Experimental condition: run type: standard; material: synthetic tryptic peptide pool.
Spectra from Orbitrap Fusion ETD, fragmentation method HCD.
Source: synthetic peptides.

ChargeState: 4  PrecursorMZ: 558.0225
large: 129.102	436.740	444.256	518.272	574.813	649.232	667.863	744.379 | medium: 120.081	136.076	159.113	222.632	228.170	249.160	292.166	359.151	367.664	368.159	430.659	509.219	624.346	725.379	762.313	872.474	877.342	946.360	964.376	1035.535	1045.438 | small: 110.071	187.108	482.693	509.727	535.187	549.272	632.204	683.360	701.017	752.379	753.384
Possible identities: {"EGDNHNIDSVIYKWNPATR": 0.90}
PTMs: none | Calculated monoisotopic mass: 2228.0610 Da | Matched intensity: 73% | Backbone bonds with an ion: 8 of 18 | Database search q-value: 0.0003 | Measured neutral mass: 2228.061 Da
Matched peaks:
744.379 y6
574.813 y9(2+)
518.272 y8(2+)
649.232 b6-18
444.256 y4
667.863 y11(2+)
436.740 y7(2+)
762.313 b7-18
872.474 y7
725.379 y12(2+)
292.166 int(YK)
964.376 b9-18
624.346 y10(2+)
1035.535 y8
136.076 imm Y
877.342 b8-18
159.113 int(SV-28)
222.632 y4(2+)
535.187 b5-18
187.108 int(SV)
110.071 imm H
482.693 b9-18(2+)